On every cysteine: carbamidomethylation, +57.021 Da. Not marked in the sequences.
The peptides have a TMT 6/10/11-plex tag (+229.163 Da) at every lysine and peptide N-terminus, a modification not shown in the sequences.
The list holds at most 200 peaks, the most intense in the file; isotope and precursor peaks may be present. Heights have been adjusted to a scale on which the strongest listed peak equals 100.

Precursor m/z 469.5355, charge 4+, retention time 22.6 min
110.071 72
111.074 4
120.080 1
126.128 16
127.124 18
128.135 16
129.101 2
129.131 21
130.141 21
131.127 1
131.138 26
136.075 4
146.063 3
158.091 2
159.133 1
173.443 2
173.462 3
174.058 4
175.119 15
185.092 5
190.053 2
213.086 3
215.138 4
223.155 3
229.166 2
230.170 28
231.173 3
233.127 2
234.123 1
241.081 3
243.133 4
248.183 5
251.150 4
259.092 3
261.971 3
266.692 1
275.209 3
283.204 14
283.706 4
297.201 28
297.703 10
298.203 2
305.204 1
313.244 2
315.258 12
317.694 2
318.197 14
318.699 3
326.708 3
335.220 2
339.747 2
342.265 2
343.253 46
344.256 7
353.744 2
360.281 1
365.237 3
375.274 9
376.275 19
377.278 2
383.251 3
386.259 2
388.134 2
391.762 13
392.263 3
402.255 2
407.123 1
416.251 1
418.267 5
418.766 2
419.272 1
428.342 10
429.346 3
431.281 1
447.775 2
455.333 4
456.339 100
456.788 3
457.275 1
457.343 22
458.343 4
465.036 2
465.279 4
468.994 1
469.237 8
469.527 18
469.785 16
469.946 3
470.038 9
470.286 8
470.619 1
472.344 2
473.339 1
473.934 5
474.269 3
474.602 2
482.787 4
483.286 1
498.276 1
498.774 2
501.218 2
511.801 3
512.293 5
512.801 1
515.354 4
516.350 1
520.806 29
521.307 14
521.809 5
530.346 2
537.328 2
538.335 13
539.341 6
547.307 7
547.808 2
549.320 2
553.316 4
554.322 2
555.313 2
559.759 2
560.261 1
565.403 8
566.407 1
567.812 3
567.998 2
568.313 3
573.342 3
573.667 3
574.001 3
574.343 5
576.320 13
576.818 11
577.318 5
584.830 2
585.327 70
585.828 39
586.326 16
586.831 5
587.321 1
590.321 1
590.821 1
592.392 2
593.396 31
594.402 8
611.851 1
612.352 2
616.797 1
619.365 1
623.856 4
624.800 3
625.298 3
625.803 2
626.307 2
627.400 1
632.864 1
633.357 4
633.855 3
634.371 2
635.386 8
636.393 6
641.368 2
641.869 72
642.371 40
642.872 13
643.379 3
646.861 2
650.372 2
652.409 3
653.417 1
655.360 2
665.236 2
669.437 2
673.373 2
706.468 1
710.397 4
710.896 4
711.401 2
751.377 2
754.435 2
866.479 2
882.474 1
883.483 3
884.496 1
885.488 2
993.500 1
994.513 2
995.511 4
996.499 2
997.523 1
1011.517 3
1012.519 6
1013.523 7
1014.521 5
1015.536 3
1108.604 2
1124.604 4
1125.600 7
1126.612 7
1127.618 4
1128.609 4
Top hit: LLHLEEELHKR
Estimated confidence: 0.99
PTMs: only the fixed ones
Elemental formula: C79[13C]8H145N21[15N]2O22
Monoisotopic mass: 1874.1144 Da
Mass error: -0.8 ppm
Backbone bonds with an ion: 10 of 10
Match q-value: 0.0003
Observed mass: 1874.113 Da
Order taken from the database: none
Interpreted peaks:
175.119,y1 +R
266.692,y2(2+) +K
669.437,y3 +H
335.220,y3(2+)
391.762,y4(2+) +L
520.806,y6(2+) +EE
585.327,y7(2+) +E
641.869,y8(2+) +L
710.397,y9(2+) +H
473.934,y9(3+)
343.253,b1 +L
456.339,b2 +L
593.396,b3 +H
297.201,b3(2+)
353.744,b4(2+) +L
418.267,b5(2+) +E
482.787,b6(2+) +E
547.307,b7(2+) +E
158.091,y1-NH3
515.354,y2-NH3
652.409,y3-NH3
326.708,y3-NH3(2+)
383.251,y4-NH3(2+)
447.775,y5-NH3(2+)
511.801,y6-H2O(2+)
512.293,y6-NH3(2+)
576.320,y7-H2O(2+)
632.864,y8-H2O(2+)
633.357,y8-NH3(2+)
315.258,a1
428.342,a2
565.403,a3
465.036,precursor-H2O(4+)
465.279,precursor-NH3(4+)
215.138,int(LE-CO)
223.155,int(LH-CO)
241.081,int(EE-H2O)
243.133,int(LE)
251.150,int(LH)
259.092,int(EE)
388.134,int(EEE)
501.218,int(LEEE)
110.071,imm H
230.170,whole tag
126.128,reporter ion
127.124,reporter ion
128.135,reporter ion
129.131,reporter ion
130.141,reporter ion
131.138,reporter ion
111.074,imm H M+1
231.173,whole tag M+1
297.703,b3(2+) M+1
298.203,b3(2+) M+2
344.256,b1 M+1
392.263,y4(2+) M+1
418.766,b5(2+) M+1
419.272,b5(2+) M+2
429.346,a2 M+1
457.343,b2 M+1
458.343,b2 M+2
474.269,y9(3+) M+1
474.602,y9(3+) M+2
483.286,b6(2+) M+1
521.307,y6(2+) M+1
521.809,y6(2+) M+2
547.808,b7(2+) M+1
566.407,a3 M+1
576.818,y7-H2O(2+) M+1
577.318,y7-H2O(2+) M+2
585.828,y7(2+) M+1
586.326,y7(2+) M+2
586.831,y7(2+) M+3
594.402,b3 M+1
633.855,y8-NH3(2+) M+1
642.371,y8(2+) M+1
642.872,y8(2+) M+2
643.379,y8(2+) M+3
653.417,y3-NH3 M+1
710.896,y9(2+) M+1
711.401,y9(2+) M+2

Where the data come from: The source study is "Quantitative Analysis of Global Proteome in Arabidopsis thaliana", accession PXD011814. The sample was prepared from Arabidopsis thaliana. Sample details: material: seedling. Proteolysis was carried out with trypsin. Spectra from Q Exactive, fragmentation method HCD.